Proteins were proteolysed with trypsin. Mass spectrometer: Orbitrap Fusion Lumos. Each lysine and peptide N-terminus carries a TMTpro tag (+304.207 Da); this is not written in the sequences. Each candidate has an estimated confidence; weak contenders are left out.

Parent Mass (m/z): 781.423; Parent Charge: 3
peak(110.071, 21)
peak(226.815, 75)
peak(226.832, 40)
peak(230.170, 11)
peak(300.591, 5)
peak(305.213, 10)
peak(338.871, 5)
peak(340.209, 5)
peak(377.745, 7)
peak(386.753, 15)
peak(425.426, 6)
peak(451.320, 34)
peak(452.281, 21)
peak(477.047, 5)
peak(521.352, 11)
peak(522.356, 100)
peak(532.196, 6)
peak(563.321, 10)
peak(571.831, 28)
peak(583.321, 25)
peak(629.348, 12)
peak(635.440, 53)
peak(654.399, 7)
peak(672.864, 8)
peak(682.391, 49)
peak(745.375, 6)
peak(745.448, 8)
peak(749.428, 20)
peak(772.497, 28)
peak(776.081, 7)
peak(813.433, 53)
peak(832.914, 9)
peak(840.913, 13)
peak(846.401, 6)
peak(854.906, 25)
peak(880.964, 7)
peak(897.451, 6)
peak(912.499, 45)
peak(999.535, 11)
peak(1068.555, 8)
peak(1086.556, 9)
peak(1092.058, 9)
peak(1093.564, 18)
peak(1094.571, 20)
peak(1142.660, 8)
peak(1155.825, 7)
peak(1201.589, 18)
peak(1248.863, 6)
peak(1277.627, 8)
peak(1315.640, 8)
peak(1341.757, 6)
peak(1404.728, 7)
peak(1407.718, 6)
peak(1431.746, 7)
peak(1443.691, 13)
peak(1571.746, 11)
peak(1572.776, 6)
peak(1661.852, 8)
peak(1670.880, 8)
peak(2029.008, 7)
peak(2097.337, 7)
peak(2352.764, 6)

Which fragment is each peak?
{"451.320": "y1 +K", "522.356": "y2 +A", "635.440": "y3 +I", "772.497": "y4 +H", "386.753": "y4^2", "1142.660": "y8", "571.831": "y8^2", "452.281": "b1 +F", "583.321": "b2 +M", "682.391": "b3 +V", "813.433": "b4 +M", "912.499": "b5 +V", "999.535": "b6 +S", "1086.556": "b7 +S", "563.321": "y8-NH3^2", "1068.555": "b7-H2O", "654.399": "a3", "110.071": "Imm-H", "305.213": "tag ion"}

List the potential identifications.
FMVMVSSNGGQQHIAK - confident